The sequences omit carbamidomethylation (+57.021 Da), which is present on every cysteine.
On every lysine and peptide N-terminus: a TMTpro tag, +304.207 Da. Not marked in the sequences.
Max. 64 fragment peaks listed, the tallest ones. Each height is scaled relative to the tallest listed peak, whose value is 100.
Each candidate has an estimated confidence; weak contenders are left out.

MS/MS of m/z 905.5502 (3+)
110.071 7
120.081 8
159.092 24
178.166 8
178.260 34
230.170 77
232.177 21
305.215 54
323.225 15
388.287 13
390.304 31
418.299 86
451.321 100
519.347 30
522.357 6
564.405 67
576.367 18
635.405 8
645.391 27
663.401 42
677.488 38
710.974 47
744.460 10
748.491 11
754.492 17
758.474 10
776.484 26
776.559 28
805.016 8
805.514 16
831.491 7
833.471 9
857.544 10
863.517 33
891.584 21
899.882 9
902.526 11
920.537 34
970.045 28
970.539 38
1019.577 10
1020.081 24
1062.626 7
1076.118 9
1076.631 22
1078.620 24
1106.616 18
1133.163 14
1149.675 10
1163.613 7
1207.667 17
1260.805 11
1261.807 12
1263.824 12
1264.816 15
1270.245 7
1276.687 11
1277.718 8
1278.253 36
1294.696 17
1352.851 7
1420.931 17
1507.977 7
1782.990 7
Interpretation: LTGSLSGWTSPKDVILK
Est. probability: 0.99
Competing matches: -
PTMs: only the fixed ones | Molecular formula: C106[13C]21H211N23[15N]6O34 | Calculated mass: 2713.6200 Da | Intensity explained: 71% | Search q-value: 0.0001 | Protein: Aconitate hydratase, mitochondrial (Aco2, Q99KI0) | Species: Mus musculus
Fragment matches: 159.092 = W immonium; 305.215 = intact tag; 390.304 = a1; 418.299 = b1; 451.321 = y1; 519.347 = b2; 564.405 = y2; 576.367 = b3; 635.405 = a4; 645.391 = b4-18; 663.401 = b4; 677.488 = y3; 710.974 = y7^2+; 744.460 = int. PKDV; 748.491 = a5; 754.492 = y8^2+; 758.474 = b5-18; 776.484 = b5; 776.559 = y4; 805.016 = y9^2+; 857.544 = int. PKDVI; 863.517 = b6; 891.584 = y5; 902.526 = b7-18; 920.537 = b7; 970.045 = b13^2+; 970.539 = b13^2+ isotope; 1019.577 = b14^2+; 1020.081 = b14^2+ isotope; 1076.118 = b15^2+; 1078.620 = a8; 1106.616 = b8; 1207.667 = b9; 1276.687 = b10-18; 1294.696 = b10; 1420.931 = y7; 1507.977 = y8

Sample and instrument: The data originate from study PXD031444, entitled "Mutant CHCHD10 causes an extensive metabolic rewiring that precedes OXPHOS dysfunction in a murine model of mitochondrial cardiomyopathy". Organism(s): Mus musculus. Recorded for this sample: material: heart. The protease used was trypsin. These are HCD spectra acquired on Orbitrap Fusion Lumos.